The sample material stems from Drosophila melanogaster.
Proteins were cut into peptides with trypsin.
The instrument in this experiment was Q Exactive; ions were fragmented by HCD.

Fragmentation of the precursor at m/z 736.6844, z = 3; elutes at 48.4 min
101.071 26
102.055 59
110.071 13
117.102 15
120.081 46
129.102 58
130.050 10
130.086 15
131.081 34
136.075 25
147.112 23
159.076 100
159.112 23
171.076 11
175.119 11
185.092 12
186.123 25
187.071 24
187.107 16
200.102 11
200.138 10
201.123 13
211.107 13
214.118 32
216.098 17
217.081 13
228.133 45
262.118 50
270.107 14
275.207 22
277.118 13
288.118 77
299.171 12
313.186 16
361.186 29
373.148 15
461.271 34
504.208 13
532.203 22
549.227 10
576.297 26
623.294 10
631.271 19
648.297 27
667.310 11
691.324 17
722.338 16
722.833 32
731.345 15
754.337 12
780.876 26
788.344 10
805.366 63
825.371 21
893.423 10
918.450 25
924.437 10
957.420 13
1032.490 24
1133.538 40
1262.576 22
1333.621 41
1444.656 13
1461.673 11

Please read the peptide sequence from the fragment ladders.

The 3+ precursor at m/z 736.6844 corresponds to a neutral mass of 2207.031 Da.

y ladder as read from the C-terminus, with water plus a proton (19.018) as the base:
y1 147.112: +128.094 = K
y2 275.207: +128.095 = K
y ion 461.271: +186.064 = possibly W, or A + D, or E + G (order not shown)
y ion 576.297: +115.026 = D
y ion 691.324: +115.027 = D
y ion 805.366: +114.042 = N
y ion 918.450: +113.084 = L/I
y ion 1032.490: +114.040 = N
y ion 1133.538: +101.048 = T
y ion 1262.576: +129.038 = E
y ion 1333.621: +71.045 = A
y ion 1461.673: +128.052 = Q
MH+ - last y ion: 746.37 = a stretch of undetermined residues

Start at 1.007 (a proton) and follow the b series from the N-terminus:
b2 159.076: +158.069 = possibly A + S, or G + T (order not shown)
b3 288.118: +129.042 = E
b5 549.227: +261.109 = possibly F + N (order not shown)
b6 648.297: +99.070 = V

Joining the ladders at b 648.297 and y 1461.673: 99.08 = V

These steps get as far as [gap 158.069]E[gap 261.109]VVQAETNLNDD[gap 186.064]KK, leaving the gaps open. Each L may be isoleucine.

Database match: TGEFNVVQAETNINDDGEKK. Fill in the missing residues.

Gap 158.069 -> TG (158.069)
Gap 261.109 -> FN (261.111)
Gap 186.064 -> GE (186.064)
The peptide's calculated mass is 2207.034 Da.

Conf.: high, 99%
Fragment matches: 147.112 y1 | 275.207 y2 | 461.271 y4 | 576.297 y5 | 691.324 y6 | 805.366 y7 | 918.450 y8 | 1032.490 y9 | 1133.538 y10 | 1262.576 y11 | 1333.621 y12 | 667.310 y12++ | 1461.673 y13 | 731.345 y13++ | 780.876 y14++ | 159.076 b2 | 288.118 b3 | 549.227 b5 | 648.297 b6 | 129.102 y1-H2O | 130.086 y1-NH3 | 788.344 y7-NH3 | 1444.656 y13-NH3 | 722.338 y13-H2O++ | 722.833 y13-NH3++ | 270.107 b3-H2O | 532.203 b5-NH3 | 631.271 b6-NH3 | 131.081 a2 | 186.123 internal NV-CO | 187.071 internal GE | 200.102 internal QA | 200.138 internal VQ-CO | 214.118 internal NV | 216.098 internal TN | 228.133 internal VQ | 262.118 internal FN | 277.118 internal EF | 299.171 internal VQA | 313.186 internal NVV | 361.186 internal FNV | 101.071 imm(Q) | 102.055 imm(E) | 120.081 imm(F)